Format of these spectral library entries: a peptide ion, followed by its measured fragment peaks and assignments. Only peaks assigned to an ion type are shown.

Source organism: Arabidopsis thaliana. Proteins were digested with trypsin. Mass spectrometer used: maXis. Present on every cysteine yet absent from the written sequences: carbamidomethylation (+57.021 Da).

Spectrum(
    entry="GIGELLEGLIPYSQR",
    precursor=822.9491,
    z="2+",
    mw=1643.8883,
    data={650.324: (100, "y5"), 933.511: (49, "y8"), 1062.556: (39, "y9"), 1175.635: (37, "y10"), 876.491: (17, "y7"), 882.492: (16, "b9"), 300.155: (15, "internal-IGE"), 357.177: (15, "b4"), 390.207: (13, "y3"), 694.375: (12, "b7-H2O"), 769.403: (11, "b8"), 452.248: (10, "b5-H2O"), 854.498: (10, "a9"), 712.386: (10, "b7")}
)
Estimated confidence: 99%

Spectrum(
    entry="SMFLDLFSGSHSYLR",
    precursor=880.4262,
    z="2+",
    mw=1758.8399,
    data={906.441: (100, "y8"), 366.148: (55, "b3"), 1281.623: (55, "y11"), 819.408: (44, "y7"), 771.390: (44, "y13(2+)"), 1166.588: (32, "y10"), 871.421: (29, "precursor-H2O(2+)"), 583.801: (28, "y10(2+)"), 451.265: (25, "y3"), 594.256: (25, "b5"), 689.333: (25, "b6-H2O"), 854.420: (23, "b7"), 941.437: (23, "b8"), 675.350: (21, "y5"), 1394.696: (20, "y12"), 641.318: (19, "y11(2+)")}
)
Estimated confidence: 99%

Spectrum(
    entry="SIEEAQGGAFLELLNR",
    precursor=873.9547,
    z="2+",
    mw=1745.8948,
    data={1089.605: (100, "y10"), 1217.660: (71, "y11"), 1232.577: (51, "b12"), 904.524: (49, "y7"), 515.329: (46, "y4"), 1032.583: (43, "y9"), 530.245: (33, "b5"), 1417.742: (23, "y13"), 1288.705: (19, "y12"), 330.165: (17, "b3"), 341.218: (17, "internal-LLN"), 402.243: (15, "y3")}
)
Estimated confidence: 99%

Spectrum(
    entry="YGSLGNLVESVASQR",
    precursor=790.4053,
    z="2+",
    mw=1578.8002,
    data={776.386: (100, "y7"), 875.460: (75, "y8"), 1159.603: (69, "y11"), 1102.583: (64, "y10"), 575.244: (64, "b6-NH3"), 461.243: (60, "y4"), 781.401: (50, "precursor-H2O(2+)"), 647.344: (44, "y6"), 688.333: (33, "b7-NH3")}
)
Estimated confidence: 99%